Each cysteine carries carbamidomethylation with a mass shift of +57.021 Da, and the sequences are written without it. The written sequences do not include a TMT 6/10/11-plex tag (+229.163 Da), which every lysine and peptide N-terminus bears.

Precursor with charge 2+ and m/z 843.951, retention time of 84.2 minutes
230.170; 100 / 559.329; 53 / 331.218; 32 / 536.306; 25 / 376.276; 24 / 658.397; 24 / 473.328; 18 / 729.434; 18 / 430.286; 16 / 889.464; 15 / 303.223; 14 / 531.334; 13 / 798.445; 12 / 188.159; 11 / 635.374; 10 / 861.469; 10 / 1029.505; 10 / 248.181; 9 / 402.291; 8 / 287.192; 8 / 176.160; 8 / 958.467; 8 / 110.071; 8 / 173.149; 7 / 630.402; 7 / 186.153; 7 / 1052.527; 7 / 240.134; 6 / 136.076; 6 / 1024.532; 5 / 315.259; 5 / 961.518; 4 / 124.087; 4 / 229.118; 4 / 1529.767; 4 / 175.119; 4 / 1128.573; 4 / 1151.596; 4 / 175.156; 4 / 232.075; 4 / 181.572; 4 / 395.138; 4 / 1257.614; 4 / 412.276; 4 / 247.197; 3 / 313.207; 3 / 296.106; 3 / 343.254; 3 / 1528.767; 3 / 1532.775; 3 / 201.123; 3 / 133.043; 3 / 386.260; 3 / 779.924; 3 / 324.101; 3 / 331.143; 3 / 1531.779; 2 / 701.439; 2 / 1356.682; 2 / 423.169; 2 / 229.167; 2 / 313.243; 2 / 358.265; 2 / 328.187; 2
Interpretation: TVEVACYVCK
How sure: high
Molecular formula: C68[13C]8H125N15[15N]2O21S2
Calculated mass: 1685.8886 Da
Bonds covered: 9 of 9
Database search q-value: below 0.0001
Residues the ladder does not order: none
Peaks accounted for: 133.043 immonium C(cam); 136.076 immonium Y; 201.123 int VE-CO; 229.118 int VE; 230.170 whole tag; 232.075 int AC; 296.106 int CY-CO; 303.223 a1; 324.101 int CY; 328.187 int VEV; 331.143 int VAC; 331.218 b1; 358.265 y1-H2O; 376.276 y1; 395.138 int ACY; 402.291 a2; 412.276 b2-H2O; 423.169 int CYV; 430.286 b2; 531.334 a3; 536.306 y2; 559.329 b3; 630.402 a4; 635.374 y3; 658.397 b4; 701.439 a5; 729.434 b5; 798.445 y4; 861.469 a6; 889.464 b6; 958.467 y5; 1024.532 a7; 1029.505 y6; 1052.527 b7; 1128.573 y7; 1151.596 b8; 1257.614 y8; 1356.682 y9

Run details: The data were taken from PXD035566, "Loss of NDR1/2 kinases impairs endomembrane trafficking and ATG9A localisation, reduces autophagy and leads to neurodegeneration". The analysed material came from Mus musculus. Sample details: strain: C57BL/6J background; material: hippocampus; time: postnatal day 20; extract: total proteome (phospho-enrichment flow-through), high-pH reversed-phase fraction; tmt mix: 5 control and 5 Ndr1/2 double knockout hippocampi; fraction: high-pH fraction 4. The digestion used trypsin. The measurements used Orbitrap Eclipse as the mass spectrometer and HCD for fragmentation.